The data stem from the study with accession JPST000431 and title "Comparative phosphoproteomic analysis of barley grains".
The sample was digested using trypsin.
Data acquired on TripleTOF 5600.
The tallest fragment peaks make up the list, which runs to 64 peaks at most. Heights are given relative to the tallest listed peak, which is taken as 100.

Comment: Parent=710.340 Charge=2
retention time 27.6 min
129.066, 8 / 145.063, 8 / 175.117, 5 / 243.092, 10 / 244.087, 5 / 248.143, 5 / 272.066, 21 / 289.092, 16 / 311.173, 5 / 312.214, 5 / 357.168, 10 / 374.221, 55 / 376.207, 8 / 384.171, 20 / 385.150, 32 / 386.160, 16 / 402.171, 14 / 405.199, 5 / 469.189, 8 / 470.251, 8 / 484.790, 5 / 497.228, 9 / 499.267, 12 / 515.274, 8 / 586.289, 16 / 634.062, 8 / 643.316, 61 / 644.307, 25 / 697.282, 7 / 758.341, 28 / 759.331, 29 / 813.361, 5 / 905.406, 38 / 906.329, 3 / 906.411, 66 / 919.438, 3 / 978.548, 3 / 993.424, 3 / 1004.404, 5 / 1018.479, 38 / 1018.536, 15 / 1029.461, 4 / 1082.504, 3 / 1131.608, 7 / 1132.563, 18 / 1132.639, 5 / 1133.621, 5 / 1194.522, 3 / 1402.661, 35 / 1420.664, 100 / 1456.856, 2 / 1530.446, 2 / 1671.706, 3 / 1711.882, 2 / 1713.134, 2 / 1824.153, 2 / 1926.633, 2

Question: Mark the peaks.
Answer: 175.117 (y1), 272.066 (b2-NH3), 289.092 (b2), 374.221 (y4), 384.171 (b3-H2O), 385.150 (b3-NH3), 402.171 (b3), 515.274 (b4), 586.289 (y6), 643.316 (y7), 644.307 (b5-H2O), 758.341 (y8), 759.331 (b6-H2O), 905.406 (y9), 1018.479 (y10)

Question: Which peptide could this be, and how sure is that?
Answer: QC(cam)LIFDGPDAGAR [confident, 99%]

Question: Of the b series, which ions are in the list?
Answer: b2, b3 and b4.